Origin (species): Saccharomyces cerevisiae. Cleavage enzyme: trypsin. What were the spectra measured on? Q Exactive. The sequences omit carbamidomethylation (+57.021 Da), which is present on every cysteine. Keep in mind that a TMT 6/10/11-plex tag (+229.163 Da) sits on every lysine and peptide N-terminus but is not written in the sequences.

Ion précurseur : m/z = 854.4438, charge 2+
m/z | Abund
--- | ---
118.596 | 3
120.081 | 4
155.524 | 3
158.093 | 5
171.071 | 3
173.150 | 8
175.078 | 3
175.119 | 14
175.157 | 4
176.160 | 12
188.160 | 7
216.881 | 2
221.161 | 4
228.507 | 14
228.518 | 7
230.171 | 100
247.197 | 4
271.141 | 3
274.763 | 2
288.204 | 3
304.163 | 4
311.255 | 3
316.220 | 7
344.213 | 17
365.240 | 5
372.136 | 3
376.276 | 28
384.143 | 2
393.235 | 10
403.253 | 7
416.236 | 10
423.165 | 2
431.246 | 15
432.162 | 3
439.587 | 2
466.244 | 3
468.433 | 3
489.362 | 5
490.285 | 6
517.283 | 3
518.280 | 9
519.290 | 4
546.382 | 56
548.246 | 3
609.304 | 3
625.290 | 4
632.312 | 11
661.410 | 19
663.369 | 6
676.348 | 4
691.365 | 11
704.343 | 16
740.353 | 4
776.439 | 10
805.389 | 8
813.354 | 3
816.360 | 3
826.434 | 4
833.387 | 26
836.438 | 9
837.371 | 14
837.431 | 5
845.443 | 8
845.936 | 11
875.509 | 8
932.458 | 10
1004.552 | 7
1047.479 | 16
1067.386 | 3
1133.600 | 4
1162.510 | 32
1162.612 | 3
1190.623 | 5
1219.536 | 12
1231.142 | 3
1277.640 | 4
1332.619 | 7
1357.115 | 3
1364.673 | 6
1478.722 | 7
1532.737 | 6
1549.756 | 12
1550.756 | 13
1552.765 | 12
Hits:
1) NSSGEEVDDGLK	99%
Error: +0.1 ppm; Cleavages seen: 11 of 11; Protein match: Protein HGH1 (HGH1, P48362); Location: 133-144; Order taken from the database: none
What each peak is: 230.17 intact tag; 546.38 y3; 1162.51 b9; 376.28 y1; 833.39 b6; 661.41 y4; 344.21 b1; 1047.48 b8; 704.34 b5; 431.25 b2; 1219.54 b10; 845.94 precursor-NH3^2; 776.44 y5; 932.46 b7; 518.28 b3; 875.51 y6; 845.44 precursor-H2O^2; 805.39 a6; 1332.62 b11; 316.22 a1; 403.25 a2; 1004.55 y7; 1364.67 y11; 490.29 a3; 1190.62 y9; 489.36 y2; 676.35 a5; 1133.60 y8; 1277.64 y10; 816.36 b6-NH3